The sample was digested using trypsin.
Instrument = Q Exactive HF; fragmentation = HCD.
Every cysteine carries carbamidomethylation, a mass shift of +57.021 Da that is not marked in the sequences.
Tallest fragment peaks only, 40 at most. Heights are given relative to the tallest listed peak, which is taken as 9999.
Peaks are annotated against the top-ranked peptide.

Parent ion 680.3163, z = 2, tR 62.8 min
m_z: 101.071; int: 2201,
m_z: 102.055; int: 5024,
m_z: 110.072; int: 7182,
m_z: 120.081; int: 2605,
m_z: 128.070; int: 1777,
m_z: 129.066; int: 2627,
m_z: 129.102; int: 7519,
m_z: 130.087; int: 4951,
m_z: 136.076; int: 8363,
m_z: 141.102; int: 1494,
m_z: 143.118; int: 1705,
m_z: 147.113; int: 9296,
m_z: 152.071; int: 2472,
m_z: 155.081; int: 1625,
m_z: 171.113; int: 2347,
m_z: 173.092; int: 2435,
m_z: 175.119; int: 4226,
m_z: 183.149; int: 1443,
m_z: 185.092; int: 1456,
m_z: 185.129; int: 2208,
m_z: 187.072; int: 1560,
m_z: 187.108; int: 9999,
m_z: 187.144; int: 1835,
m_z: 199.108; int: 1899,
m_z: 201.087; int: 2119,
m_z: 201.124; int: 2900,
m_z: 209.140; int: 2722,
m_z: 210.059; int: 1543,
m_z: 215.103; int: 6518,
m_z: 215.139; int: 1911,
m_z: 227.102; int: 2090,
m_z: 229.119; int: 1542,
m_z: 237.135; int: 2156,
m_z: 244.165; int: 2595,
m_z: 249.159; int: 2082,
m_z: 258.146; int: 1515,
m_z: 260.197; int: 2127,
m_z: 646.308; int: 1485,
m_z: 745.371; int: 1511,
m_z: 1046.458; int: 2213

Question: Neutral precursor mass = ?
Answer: A neutral mass of 1358.618 Da follows from (m/z − 1.00728) × 2.

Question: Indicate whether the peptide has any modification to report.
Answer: No modification to report.

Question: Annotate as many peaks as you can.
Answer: 147.113 is y1 +K, 244.165 is y2 +P, 646.308 is y6, 745.371 is y7 +V, 1046.458 is y10 +DGE, 215.103 is b2 +DV, 129.102 is y1-H2O, 130.087 is y1-NH3, 187.108 is a2, 102.055 is E immonium

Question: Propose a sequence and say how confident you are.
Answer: DVVDGEVTDDAPK
Confidence in the match: almost certain

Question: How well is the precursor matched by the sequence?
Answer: m/z calculated: 680.3174. Resulting error: -1.5 ppm.

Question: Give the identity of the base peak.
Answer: m/z 187.108 is labelled a2, which refers to the first 2 residues (DV), charge 1+, minus CO.